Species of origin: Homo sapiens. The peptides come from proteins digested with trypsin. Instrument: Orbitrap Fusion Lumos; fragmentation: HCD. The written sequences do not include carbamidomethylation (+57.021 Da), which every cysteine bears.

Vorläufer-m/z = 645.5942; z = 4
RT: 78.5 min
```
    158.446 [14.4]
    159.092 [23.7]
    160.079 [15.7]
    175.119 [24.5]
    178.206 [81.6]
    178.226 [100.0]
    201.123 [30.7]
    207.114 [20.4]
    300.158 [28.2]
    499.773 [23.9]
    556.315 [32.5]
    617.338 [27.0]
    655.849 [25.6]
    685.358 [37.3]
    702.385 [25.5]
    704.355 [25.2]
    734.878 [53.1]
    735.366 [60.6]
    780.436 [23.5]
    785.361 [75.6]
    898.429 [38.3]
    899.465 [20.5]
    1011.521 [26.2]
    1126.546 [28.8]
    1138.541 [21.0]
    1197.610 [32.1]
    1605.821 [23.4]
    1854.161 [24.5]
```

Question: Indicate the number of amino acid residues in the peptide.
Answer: Peptide length = 22 residues.

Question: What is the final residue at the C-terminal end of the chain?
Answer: R = arginine.

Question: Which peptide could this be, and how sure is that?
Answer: SALRQEK[+114.0429]ALSAIADLLTNEHER (very strong, 99%)

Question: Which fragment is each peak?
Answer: 175.119: y1; 201.123: LS internal; 300.158: IAD internal; 499.773: b8++; 556.315: b5; 655.849: y11++; 685.358: b6; 734.878: y13++; 785.361: y6; 898.429: y7; 1011.521: y8; 1126.546: y9; 1197.610: y10

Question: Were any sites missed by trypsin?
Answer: The enzyme failed to cut after R4, giving a count of 1.

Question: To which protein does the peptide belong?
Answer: Catenin delta-1 (CTNND1, O60716), residues 704 to 725.

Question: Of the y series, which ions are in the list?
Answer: y1, y6, y7, y8, y9, y10, y11 and y13.

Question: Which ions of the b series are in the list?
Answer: b5, b6 and b8.